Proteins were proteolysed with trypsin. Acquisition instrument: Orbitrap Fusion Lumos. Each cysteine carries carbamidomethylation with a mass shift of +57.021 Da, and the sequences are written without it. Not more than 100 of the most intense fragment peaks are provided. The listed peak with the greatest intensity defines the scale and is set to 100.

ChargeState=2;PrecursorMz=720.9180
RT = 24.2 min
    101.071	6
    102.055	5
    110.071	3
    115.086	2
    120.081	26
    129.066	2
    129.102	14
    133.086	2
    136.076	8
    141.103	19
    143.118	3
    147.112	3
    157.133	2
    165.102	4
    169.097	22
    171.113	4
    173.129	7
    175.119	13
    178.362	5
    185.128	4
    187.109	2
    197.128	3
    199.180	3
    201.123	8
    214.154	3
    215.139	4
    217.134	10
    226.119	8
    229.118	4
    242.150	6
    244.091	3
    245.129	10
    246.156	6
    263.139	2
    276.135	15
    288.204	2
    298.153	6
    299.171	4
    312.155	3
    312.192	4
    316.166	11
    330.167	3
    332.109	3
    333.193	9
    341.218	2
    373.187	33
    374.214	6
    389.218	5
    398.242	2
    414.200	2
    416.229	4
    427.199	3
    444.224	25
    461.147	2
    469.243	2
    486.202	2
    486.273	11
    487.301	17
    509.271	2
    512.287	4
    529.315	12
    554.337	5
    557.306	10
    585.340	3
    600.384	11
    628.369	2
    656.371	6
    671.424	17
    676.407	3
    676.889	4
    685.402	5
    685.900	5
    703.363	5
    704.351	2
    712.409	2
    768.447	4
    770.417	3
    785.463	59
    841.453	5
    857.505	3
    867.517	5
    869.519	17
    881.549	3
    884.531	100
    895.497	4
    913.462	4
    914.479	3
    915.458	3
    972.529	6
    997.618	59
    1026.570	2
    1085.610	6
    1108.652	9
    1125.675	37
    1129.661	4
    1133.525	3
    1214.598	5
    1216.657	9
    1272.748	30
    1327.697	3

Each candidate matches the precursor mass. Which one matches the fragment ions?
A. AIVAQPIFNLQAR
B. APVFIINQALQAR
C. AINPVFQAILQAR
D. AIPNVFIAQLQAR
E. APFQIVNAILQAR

Answer: E, APFQIVNAILQAR. b and y ions with a match: 6 for A, 7 for B, 11 for C, 6 for D and 19 for E.

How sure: near certain, 99%
Assignments:
101.071,imm Q
120.081,imm F
141.103,a2
157.133,AI-CO internal
169.097,b2
175.119,y1
185.128,AI internal
214.154,QI-CO internal
217.134,PF-CO internal
242.150,QI internal
245.129,PF internal
246.156,y2
276.135,FQ internal
298.153,b3-H2O
299.171,NAI internal
316.166,b3
341.218,QIV internal
373.187,PFQ internal
374.214,y3
389.218,FQI internal
398.242,IVNA internal
416.229,a4
427.199,b4-NH3
444.224,b4
486.273,PFQI internal
487.301,y4
529.315,a5
557.306,b5
585.340,PFQIV internal
600.384,y5
628.369,y11-NH3++
656.371,b6
671.424,y6
676.889,y12-NH3++
685.402,y12++
685.900,y12++ isotope
712.409,prec-NH3++
770.417,b7
785.463,y7
841.453,b8
884.531,y8
997.618,y9
1108.652,y10-NH3
1125.675,y10
1272.748,y11